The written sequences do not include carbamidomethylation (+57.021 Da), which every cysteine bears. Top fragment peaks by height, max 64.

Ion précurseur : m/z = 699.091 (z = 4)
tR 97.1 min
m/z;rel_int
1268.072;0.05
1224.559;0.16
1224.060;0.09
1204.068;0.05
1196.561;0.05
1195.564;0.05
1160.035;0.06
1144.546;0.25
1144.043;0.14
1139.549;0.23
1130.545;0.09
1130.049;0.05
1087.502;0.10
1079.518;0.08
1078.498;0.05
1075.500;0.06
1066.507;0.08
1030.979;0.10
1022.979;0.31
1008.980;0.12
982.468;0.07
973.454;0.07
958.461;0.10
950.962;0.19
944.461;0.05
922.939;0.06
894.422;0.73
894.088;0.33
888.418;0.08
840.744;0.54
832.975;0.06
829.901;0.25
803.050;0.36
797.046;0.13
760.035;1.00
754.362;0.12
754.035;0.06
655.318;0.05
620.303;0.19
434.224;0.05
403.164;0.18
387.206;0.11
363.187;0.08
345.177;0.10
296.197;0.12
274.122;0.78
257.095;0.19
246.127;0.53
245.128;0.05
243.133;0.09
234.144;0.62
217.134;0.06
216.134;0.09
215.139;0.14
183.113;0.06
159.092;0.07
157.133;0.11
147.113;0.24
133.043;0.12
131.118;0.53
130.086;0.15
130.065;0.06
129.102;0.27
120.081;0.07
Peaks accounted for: 147.113 y1+ +K | 234.144 y2+ +S | 363.187 y3+ +E | 434.224 y4+ +A | 620.303 y5+ +W | 1139.549 y19++ | 760.035 y19+++ | 1204.068 y20++ +E | 803.050 y20+++ | 840.744 y21+++ +L | 894.088 y22+++ +C | 274.122 b2+ +IC | 387.206 b3+ +L | 129.102 y1-H2O+ | 130.086 y1-NH3+ | 216.134 y2-H2O+ | 345.177 y3-H2O+ | 973.454 y16-NH3++ | 1008.980 y17-NH3++ | 1130.545 y19-H2O++ | 1195.564 y20-NH3++ | 246.127 a2+ | 215.139 int LE-CO | 217.134 int PF-CO | 243.133 int LE | 245.128 int PF | 403.164 int CLE | 120.081 imm(F) | 133.043 imm(C(cam)) | 159.092 imm(W) | 894.422 y22+++ isotope
ID: ICLEPFAPSRETERIVCDWAESK
Confidence: 0.90
Elemental formula: C121H189N33O39S2 | Calculated mass: 2792.3262 Da | Intensity explained: 66% | Organism: Trichoplusia ni | Order not fixed by the main ion series: P5-D18

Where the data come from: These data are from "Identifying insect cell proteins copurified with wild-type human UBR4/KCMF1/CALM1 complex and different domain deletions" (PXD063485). Species: Trichoplusia ni. Sample details: strain: High Five cells; material: purified recombinant human UBR4/KCMF1/CALM1 complex with copurified insect proteins; extract: HisTrap affinity and size-exclusion purification. Cleavage enzyme: trypsin. Spectra were acquired by HCD fragmentation; the instrument was Orbitrap Exploris 480.